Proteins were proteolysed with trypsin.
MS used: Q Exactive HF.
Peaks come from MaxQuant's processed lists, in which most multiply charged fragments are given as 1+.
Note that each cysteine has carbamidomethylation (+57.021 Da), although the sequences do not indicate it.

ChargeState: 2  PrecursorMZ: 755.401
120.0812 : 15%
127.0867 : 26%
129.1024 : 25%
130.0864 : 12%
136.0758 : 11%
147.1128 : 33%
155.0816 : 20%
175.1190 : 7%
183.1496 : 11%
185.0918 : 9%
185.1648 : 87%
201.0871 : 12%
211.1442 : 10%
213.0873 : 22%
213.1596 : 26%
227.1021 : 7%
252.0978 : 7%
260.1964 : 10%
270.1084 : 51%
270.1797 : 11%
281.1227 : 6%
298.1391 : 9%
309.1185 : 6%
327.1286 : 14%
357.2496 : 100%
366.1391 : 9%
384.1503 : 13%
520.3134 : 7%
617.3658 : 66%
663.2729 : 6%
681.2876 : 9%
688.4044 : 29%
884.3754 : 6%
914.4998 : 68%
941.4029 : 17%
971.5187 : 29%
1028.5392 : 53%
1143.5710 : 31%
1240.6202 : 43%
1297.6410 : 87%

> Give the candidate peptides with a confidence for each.
IVGPDGGPEAPYPLK - 0.99

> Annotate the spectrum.
internal GP-CO = 127.09; y1-H2O = 129.10; y1-NH3 = 130.09; imm Y = 136.08; y1 = 147.11; internal GP = 155.08; internal PL-CO = 183.15; internal PD-CO = 185.09; a2 = 185.16; internal EA = 201.09; internal PL = 211.14; internal PD = 213.09; b2 = 213.16; internal PE = 227.10; y2 = 260.20; internal GPD = 270.11; b3 = 270.18; internal PEA = 298.14; internal GPDG = 327.13; y3 = 357.25; y4 = 520.31; y5 = 617.37; y6 = 688.40; y8 = 914.50; y9 = 971.52; y10 = 1028.54; y11 = 1143.57; y12 = 1240.62; y13 = 1297.64

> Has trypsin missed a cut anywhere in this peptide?
Count: 0.

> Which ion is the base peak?
The signal at m/z 357.2496 corresponds to y3, namely the last 3 residues (PLK), charge 1+.

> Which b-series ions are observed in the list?
b2 and b3.